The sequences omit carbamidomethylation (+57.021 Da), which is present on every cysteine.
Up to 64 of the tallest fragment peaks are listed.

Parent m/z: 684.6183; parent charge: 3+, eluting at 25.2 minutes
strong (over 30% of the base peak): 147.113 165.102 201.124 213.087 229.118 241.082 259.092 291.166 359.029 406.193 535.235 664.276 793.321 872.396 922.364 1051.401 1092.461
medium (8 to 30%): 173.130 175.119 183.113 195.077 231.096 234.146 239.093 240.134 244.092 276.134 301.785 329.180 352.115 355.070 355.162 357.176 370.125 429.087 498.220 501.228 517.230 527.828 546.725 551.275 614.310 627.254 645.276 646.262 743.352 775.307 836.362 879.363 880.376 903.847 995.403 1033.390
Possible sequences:
1) LDQKEEEEEEEEEDGSK [99%]
Mass error: -0.4 ppm
Matched intensity: 61%
Bond coverage: 14 of 16
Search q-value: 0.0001
From protein: Activity-dependent neuroprotector homeobox protein (Adnp, Q9Z103)
Labelled peaks: y1 at 147.113; a2 at 201.124; b2 at 229.118; internal EE-28 at 231.096; y2 at 234.146; internal EE-18 at 241.082; internal DQ at 244.092; internal EE at 259.092; y3 at 291.166; a3 at 329.180; b3 at 357.176; y4 at 406.193; b8^2 at 501.228; y5-18 at 517.230; y5 at 535.235; b5 at 614.310; y6-18 at 646.262; y6 at 664.276; b6 at 743.352; y7-18 at 775.307; y7 at 793.321; b7 at 872.396; y15-17^2 at 903.847; y8 at 922.364; y9-18 at 1033.390; y9 at 1051.401

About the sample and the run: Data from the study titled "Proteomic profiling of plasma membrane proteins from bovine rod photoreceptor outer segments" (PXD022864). Organisms in this study: Bos taurus and Mus musculus. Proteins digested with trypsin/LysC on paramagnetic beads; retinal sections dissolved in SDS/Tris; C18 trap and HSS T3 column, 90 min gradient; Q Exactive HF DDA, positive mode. Sample details: material: retina serial section; section number: 6. Protease for the digest: trypsin. Instrument = Q Exactive HF; fragmentation = HCD.